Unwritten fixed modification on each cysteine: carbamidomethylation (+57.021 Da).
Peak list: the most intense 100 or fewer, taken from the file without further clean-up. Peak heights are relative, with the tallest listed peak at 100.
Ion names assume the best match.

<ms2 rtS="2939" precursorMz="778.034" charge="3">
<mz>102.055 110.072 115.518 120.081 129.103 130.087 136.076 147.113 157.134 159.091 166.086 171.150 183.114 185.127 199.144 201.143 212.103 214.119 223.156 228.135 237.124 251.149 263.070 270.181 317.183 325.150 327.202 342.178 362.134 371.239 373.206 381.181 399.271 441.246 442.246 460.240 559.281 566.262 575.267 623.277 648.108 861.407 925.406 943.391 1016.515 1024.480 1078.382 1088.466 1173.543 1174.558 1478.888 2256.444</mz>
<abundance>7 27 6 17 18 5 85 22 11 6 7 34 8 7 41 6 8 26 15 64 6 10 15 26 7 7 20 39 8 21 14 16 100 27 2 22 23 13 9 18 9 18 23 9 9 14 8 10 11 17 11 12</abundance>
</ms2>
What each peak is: 147.11: y1, 381.18: y3, 566.26: y5, 623.28: y6, 925.41: y9, 1088.47: y10, 228.14: b2, 342.18: b3, 441.25: b4, 1016.52: b9, 129.10: y1-H2O, 130.09: y1-NH3, 317.18: y3-CH4SO, 559.28: y6-CH4SO, 861.41: y9-CH4SO, 325.15: b3-NH3, 327.20: int INV, 102.06: imm(E), 136.08: imm(Y), 442.25: b4 M+1
ID: NINVLVM[Oxidation]DTEVYSNTGGQM[Oxidation]SK - confident
Modified residues: oxidation on M7 and oxidation on M19; Matched intensity: 45%; Backbone bonds with an ion: 10 of 20; Residues whose order the peaks leave open: N1-I2, L5-T9, E10-V11, S13-T15, G17-Q18, M19-S20
Looks chimeric with: VVAINEELLDSPEK (2+), giving 199.14: b2, 270.18: b3, 373.21: y3, 460.24: y4, 575.27: y5

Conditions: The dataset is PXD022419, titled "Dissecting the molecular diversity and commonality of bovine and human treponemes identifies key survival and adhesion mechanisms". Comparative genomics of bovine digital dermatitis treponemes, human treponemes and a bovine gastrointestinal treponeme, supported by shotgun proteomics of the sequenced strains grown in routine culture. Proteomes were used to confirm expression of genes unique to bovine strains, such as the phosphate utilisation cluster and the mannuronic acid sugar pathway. Conditions of this sample: organism: Treponema pedis; material: cell pellet. The peptides come from proteins digested with trypsin. Instrument used: Q Exactive.